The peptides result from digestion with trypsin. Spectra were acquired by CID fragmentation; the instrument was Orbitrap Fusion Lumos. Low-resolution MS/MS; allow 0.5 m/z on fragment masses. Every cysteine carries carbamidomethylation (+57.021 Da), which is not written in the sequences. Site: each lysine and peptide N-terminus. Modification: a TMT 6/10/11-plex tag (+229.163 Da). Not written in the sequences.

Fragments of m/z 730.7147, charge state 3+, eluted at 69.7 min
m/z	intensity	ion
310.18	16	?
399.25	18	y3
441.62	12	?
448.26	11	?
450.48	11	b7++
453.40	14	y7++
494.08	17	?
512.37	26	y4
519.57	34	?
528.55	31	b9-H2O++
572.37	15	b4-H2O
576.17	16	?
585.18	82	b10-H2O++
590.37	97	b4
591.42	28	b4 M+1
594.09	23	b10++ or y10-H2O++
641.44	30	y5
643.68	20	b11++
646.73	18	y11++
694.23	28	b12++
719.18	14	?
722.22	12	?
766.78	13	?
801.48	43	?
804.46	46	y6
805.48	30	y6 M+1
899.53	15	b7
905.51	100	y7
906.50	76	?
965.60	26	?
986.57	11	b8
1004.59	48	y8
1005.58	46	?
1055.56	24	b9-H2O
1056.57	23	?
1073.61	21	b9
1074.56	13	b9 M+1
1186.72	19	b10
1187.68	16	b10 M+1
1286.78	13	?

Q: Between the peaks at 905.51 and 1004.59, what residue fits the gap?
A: That is a gap of 99.08, so it matches valine (V) (residue mass 99.07).

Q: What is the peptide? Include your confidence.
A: TTGTPPDSSLVTYELHSR
Match probability: 99%